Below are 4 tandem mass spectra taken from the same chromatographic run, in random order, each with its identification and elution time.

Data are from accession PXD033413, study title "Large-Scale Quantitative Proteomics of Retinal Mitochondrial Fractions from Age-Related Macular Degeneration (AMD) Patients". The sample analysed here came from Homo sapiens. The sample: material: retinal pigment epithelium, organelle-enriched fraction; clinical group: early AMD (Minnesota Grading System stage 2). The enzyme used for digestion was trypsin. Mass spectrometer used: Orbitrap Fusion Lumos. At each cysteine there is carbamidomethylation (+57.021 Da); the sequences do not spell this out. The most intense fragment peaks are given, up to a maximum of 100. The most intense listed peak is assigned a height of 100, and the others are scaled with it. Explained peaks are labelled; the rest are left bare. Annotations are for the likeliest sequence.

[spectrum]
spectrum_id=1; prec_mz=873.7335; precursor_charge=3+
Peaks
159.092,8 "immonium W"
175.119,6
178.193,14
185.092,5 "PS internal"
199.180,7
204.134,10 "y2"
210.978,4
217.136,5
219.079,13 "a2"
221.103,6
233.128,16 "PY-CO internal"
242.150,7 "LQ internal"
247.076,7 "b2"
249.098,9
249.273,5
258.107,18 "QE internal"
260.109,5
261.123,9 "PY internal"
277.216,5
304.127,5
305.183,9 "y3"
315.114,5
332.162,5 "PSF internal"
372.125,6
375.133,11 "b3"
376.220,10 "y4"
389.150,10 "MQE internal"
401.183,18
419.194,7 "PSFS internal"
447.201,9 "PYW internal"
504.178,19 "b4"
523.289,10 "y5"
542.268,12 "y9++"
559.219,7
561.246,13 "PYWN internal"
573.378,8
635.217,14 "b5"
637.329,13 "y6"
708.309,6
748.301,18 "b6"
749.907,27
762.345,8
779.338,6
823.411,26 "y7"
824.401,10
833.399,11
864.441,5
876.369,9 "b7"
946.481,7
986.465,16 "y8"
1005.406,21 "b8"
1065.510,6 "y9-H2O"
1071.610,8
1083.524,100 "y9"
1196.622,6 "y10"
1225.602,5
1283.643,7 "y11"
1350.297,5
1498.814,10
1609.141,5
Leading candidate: DMQEMLQEPSFSLPYWNFATGK
Match confidence: very high, 99%
Retention time: 142.2 min

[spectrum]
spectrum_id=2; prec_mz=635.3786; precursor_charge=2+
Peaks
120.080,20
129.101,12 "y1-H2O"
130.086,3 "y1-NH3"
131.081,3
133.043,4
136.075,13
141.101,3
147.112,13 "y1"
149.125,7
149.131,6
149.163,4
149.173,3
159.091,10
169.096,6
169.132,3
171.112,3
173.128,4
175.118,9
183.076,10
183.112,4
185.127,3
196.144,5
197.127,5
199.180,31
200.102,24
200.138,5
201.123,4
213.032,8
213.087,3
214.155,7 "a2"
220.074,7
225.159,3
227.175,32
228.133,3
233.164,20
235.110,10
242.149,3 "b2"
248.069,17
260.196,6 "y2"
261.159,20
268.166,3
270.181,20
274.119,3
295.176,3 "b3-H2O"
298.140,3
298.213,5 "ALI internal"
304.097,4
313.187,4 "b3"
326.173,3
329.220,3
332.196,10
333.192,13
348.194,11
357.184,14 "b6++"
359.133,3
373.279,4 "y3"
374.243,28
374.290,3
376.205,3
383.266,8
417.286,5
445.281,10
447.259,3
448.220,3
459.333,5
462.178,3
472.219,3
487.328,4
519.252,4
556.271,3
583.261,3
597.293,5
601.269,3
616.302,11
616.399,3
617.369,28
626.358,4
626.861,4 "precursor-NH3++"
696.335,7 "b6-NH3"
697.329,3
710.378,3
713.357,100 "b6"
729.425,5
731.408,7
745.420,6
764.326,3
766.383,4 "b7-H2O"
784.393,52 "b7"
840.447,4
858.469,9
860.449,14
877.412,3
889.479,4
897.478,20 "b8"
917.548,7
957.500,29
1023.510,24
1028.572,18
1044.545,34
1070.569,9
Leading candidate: LQAERDALILK
Match confidence: very high, 98%
Retention time: 75.3 min

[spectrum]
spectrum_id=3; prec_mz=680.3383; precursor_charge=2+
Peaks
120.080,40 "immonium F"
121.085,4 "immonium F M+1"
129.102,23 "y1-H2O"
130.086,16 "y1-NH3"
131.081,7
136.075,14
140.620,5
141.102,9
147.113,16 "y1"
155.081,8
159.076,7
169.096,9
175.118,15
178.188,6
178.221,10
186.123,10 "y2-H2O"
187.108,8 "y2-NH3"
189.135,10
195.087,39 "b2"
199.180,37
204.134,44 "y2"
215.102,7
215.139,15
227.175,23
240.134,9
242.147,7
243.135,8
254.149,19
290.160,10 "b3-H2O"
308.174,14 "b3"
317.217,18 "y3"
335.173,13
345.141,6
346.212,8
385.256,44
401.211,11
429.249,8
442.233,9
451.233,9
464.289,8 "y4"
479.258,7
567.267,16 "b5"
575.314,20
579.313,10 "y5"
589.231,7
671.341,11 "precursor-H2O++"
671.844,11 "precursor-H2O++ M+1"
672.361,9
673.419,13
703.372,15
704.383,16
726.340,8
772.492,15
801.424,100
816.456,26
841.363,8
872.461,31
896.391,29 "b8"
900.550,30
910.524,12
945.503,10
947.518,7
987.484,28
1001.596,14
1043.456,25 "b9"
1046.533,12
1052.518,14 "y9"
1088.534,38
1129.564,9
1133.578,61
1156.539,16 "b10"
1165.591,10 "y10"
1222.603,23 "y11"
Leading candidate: HGICVVDDFLGK
Match confidence: very high, 99%
Apparently also in the isolation window: GTITDAPGFDPLR, charge 2, m/z 680.35; its peaks: b2 = 159.08, y1 = 175.12, y3 = 385.26, y7 = 801.42, y8 = 872.46, y9 = 987.48, y10 = 1088.53
Retention time: 80.6 min

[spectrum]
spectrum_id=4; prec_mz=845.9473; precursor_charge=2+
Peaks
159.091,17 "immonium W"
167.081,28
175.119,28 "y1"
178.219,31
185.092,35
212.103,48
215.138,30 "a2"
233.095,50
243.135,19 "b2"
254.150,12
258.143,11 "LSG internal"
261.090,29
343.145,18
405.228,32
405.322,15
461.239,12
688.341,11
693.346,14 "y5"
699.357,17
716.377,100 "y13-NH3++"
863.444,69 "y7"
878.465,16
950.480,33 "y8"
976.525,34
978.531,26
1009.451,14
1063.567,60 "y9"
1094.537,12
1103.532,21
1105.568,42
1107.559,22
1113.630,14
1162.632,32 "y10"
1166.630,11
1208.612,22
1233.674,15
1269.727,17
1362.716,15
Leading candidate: IEGTQVLSGIQWFGR
Match confidence: very high, 99%
Retention time: 127.1 min